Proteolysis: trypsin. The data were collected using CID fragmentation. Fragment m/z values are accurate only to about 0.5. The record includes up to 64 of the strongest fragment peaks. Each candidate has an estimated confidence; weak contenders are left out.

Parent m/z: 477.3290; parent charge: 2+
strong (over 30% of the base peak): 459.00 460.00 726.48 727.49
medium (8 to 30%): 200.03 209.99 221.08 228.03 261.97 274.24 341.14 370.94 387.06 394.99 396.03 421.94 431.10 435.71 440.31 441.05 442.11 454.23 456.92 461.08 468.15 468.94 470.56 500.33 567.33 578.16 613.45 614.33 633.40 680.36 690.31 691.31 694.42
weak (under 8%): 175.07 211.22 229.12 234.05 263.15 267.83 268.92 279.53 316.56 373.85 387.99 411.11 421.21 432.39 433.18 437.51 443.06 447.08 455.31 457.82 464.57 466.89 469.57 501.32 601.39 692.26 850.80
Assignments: 175.07 = y1; 274.24 = y2; 387.06 = y3; 500.33 = y4; 613.45 = y5; 726.48 = y6; 228.03 = b2; 341.14 = b3; 454.23 = b4; 567.33 = b5; 680.36 = b6; 209.99 = b2-H2O; 200.03 = a2; 468.15 = precursor-H2O++; 501.32 = y4 13C; 614.33 = y5 13C; 727.49 = y6 13C
Proposed peptides:
1. NILLLLVR, probability 0.99
Modifications: none | Formula: C45H84N12O10 | Calculated monoisotopic mass: 952.6433 Da | Mass error: +0.1 ppm | Cleavages seen: 6 of 7 | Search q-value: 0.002 | Order taken from the database: N1-I2